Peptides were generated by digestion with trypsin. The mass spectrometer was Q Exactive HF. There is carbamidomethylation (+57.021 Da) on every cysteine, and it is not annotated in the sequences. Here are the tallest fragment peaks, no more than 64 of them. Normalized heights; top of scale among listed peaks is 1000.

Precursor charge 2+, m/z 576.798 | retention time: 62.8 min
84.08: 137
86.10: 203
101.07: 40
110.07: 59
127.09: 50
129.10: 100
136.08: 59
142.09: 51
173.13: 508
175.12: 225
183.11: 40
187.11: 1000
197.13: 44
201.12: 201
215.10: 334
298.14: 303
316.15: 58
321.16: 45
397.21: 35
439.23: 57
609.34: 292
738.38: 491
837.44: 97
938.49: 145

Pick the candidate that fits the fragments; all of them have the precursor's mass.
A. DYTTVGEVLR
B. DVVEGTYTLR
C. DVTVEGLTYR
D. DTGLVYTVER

Pick C, DVTVEGLTYR. Counting the matched b and y ions gives 1 for A, 3 for B, 8 for C and 1 for D.

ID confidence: 99%
Matched peaks: 175.12 [y1 +R]; 439.23 [y3 +TY]; 609.34 [y5 +GL]; 738.38 [y6 +E]; 837.44 [y7 +V]; 938.49 [y8 +T]; 215.10 [b2 +DV]; 316.15 [b3 +T]; 321.16 [y2-NH3]; 298.14 [b3-H2O]; 397.21 [b4-H2O]; 187.11 [a2]; 173.13 [internal VT-CO]; 183.11 [internal VT-H2O]; 201.12 [internal VT]; 86.10 [imm L/I]; 136.08 [imm Y]